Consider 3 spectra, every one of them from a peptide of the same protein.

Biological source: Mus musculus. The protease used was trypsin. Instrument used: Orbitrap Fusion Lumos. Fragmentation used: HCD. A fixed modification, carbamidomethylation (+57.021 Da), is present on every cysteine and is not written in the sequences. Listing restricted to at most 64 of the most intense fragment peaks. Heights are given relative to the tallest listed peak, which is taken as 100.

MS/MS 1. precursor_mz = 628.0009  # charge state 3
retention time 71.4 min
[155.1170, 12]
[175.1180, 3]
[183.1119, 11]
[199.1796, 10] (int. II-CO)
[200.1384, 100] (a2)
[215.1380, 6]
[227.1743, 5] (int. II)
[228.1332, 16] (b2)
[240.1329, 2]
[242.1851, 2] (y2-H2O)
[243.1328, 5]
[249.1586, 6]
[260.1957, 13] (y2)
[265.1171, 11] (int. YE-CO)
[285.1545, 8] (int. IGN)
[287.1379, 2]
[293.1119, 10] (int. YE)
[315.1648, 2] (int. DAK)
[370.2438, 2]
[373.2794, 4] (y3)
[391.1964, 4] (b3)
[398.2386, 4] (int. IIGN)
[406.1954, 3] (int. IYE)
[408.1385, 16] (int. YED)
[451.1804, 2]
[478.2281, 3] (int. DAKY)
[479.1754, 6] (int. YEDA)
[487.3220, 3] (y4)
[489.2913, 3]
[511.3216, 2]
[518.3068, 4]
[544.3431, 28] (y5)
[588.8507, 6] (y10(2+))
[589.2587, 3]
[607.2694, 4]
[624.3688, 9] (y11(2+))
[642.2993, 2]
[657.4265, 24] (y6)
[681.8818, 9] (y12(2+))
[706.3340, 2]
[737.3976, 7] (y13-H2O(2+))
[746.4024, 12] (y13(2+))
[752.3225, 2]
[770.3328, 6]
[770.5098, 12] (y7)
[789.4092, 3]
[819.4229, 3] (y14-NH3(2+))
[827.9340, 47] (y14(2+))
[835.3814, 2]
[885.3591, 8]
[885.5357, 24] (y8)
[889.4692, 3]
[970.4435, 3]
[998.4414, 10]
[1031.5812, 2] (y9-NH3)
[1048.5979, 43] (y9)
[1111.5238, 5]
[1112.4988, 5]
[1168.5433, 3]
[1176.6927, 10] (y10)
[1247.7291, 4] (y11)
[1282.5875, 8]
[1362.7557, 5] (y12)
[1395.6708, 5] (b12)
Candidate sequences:
* NIYEDAKYDIIGNILK, 0.99

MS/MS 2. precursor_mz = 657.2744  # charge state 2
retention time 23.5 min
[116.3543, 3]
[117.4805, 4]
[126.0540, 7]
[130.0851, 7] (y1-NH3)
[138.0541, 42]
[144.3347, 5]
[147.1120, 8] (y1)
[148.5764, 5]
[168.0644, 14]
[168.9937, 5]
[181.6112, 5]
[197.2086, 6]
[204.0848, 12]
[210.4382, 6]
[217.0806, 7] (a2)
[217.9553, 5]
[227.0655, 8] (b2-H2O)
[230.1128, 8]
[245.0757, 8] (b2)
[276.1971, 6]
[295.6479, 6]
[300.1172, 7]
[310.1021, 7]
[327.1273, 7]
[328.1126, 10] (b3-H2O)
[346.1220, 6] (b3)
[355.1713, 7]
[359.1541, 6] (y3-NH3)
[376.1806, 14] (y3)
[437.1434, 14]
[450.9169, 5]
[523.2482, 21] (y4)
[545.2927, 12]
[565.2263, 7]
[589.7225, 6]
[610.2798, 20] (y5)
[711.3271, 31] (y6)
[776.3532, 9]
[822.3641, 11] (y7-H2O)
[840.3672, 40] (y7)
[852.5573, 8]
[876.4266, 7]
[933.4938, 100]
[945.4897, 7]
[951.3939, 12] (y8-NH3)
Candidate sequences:
* EDTQETSFNDK, 0.99

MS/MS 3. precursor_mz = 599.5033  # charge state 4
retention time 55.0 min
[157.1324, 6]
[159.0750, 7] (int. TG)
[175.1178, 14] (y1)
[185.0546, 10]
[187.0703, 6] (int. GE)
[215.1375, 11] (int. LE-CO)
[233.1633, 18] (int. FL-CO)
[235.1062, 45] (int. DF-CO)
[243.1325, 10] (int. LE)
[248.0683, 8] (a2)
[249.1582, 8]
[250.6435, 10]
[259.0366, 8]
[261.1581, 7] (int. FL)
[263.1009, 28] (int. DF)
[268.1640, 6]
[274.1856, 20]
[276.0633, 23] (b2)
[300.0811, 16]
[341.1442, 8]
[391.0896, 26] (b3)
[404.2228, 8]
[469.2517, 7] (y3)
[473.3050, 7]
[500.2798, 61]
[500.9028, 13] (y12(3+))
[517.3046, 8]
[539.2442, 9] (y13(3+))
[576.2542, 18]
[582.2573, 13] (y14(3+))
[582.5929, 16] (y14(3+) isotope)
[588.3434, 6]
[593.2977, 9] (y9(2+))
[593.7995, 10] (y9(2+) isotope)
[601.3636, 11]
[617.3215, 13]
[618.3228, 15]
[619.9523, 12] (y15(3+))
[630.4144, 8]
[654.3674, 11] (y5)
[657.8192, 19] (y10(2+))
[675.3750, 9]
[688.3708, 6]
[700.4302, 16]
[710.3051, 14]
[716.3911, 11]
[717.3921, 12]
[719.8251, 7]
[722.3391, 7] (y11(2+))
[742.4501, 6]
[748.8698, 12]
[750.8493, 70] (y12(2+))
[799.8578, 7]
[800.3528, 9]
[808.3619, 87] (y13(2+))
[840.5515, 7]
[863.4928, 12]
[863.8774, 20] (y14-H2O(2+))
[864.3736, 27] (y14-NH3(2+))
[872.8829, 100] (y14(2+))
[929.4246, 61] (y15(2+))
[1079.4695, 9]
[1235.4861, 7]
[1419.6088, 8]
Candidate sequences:
* DCDFLEDGEERNCTGKFFR, 0.99

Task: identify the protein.
Neutrophilic granule protein (Ngp, O08692).

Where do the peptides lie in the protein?
DCDFLEDGEERNCTGKFFR (86-104), EDTQETSFNDK (122-132), NIYEDAKYDIIGNILK (150-165).

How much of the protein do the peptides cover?
46 of 167 amino acid residues (28%).